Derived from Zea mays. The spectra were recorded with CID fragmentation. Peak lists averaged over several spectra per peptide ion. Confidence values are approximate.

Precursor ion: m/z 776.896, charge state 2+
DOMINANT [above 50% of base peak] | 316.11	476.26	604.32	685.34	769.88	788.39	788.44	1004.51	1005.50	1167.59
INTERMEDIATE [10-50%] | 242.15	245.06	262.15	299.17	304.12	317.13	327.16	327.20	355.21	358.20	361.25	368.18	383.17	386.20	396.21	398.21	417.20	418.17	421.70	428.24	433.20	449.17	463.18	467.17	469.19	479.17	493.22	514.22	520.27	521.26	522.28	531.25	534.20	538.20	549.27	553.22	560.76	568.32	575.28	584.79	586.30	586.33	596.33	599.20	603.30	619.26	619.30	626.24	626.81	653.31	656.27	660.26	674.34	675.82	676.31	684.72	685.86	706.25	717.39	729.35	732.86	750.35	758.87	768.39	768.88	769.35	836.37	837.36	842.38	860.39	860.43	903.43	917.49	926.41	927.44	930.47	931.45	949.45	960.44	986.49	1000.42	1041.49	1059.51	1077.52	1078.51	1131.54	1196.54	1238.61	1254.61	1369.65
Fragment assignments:
361.25,y3
476.26,y4
604.32,y5
717.39,y6
788.44,y7
917.49,y8
1004.51,y9
1167.59,y10
1254.61,y11
299.17,b3
386.20,b4
549.27,b5
836.37,b8
949.45,b9
1077.52,b10
586.33,y5-H2O
986.49,y9-H2O
575.28,y10-H2O++
619.30,y11-NH3++
675.82,y12-H2O++
676.31,y12-NH3++
732.86,y13-NH3++
368.18,b4-H2O
531.25,b5-H2O
619.26,b6-NH3
931.45,b9-H2O
1059.51,b10-H2O
521.26,a5
768.39,prec-NH3++
467.17,int SYSE
768.88,prec-NH3++ isotope
837.36,b8 isotope
1005.50,y9 isotope
1078.51,b10 isotope
What it could be:
  ALNSYSEAIQN(+0.98)TLK | probable, 95%
PTMs: deamidation on N11
Calculated mass: 1551.7781 Da
Cleavages seen: 9 of 13
Stretches of unproven order: A1-N3, T12-K14